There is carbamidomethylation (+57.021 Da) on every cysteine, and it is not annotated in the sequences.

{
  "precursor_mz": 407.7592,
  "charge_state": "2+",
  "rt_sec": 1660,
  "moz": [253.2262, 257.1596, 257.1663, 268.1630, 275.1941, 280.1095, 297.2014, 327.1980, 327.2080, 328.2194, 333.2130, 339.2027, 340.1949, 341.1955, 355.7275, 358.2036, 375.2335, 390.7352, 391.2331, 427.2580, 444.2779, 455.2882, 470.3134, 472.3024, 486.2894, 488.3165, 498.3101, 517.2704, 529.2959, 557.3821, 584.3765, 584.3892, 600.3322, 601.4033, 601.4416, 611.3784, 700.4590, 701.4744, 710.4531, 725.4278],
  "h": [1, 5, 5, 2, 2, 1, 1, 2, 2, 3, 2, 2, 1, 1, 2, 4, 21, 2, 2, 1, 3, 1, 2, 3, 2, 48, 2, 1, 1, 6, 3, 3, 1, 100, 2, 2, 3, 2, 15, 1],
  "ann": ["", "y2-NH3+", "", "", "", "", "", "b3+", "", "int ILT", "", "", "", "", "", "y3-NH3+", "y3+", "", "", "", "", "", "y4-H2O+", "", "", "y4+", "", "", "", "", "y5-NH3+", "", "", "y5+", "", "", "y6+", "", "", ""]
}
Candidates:
1) NVILTVR	high, 99%
Formula: C36H67N11O10
Calculated mass: 813.5072 Da
Precursor mass error: -4.2 ppm
Matched intensity: 72%
Bond coverage: 4 of 6
Species: Caulobacter vibrioides
Observed mass: 813.504 Da
Order not fixed by the main ion series: T5-R7

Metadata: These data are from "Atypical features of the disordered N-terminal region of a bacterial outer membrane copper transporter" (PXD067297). Sample organism: Caulobacter vibrioides NA1000. Recorded for this sample: strain: NA1000; medium: PYE. Proteolysis was carried out with trypsin. Spectrometer: timsTOF Pro.